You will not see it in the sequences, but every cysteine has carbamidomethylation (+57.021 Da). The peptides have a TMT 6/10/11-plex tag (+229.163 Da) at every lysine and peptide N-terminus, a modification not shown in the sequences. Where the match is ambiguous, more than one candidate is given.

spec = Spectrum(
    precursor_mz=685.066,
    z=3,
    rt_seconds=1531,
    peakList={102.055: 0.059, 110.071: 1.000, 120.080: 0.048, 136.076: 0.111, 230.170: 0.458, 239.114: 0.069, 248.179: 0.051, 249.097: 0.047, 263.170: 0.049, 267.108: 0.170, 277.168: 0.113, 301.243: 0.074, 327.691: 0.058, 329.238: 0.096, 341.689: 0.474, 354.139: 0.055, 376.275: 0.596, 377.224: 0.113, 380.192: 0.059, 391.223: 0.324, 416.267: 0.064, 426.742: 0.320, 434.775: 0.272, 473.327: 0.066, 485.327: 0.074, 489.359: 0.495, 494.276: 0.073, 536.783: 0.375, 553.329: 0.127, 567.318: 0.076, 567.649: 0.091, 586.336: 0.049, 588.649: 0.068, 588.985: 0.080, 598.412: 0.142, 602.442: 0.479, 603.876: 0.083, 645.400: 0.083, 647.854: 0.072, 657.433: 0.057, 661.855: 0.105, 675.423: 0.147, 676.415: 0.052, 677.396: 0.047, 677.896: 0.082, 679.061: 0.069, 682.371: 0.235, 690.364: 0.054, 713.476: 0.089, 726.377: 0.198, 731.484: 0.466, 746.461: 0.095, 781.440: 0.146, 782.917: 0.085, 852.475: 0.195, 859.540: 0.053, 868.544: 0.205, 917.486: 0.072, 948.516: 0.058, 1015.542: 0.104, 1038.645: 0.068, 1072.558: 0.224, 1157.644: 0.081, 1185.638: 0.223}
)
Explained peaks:
* 376.275 = y1 +K
* 489.359 = y2 +L
* 602.442 = y3 +L
* 731.484 = y4 +E
* 868.544 = y5 +H
* 434.775 = y5^2
* 1038.645 = y7 +GL
* 329.238 = b1 +V
* 416.267 = b2 +S
* 553.329 = b3 +H
* 277.168 = b3^2
* 682.371 = b4 +E
* 341.689 = b4^2
* 781.440 = b5 +V
* 391.223 = b5^2
* 852.475 = b6 +A
* 426.742 = b6^2
* 1015.542 = b7 +Y
* 1072.558 = b8 +G
* 536.783 = b8^2
* 1185.638 = b9 +L
* 661.855 = b10^2 +H
* 726.377 = b11^2 +E
* 782.917 = b12^2 +L
* 713.476 = y4-H2O
* 677.896 = y10-NH3^2
* 301.243 = a1
* 1157.644 = a9
* 679.061 = precursor-H2O^3
* 239.114 = HE-CO internal
* 249.097 = HE-H2O internal
* 267.108 = HE internal
* 354.139 = SHE internal
* 380.192 = LHE internal
* 102.055 = immonium E
* 110.071 = immonium H
* 136.076 = immonium Y
* 230.170 = intact tag
First choice: VSHEVAYGLHELLK
ID confidence: 0.99
Calculated mass: 2052.1774 Da; Cleavages seen: 13 of 13

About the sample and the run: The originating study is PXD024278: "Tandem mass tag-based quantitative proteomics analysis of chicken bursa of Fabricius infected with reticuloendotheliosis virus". The sample was obtained from Gallus gallus. Recorded for this sample: strain: specific-pathogen-free chicken; material: bursa of Fabricius; fraction: 5. Cleaved with trypsin. Mass spectrometer: Q Exactive Plus. Fragmentation method: HCD.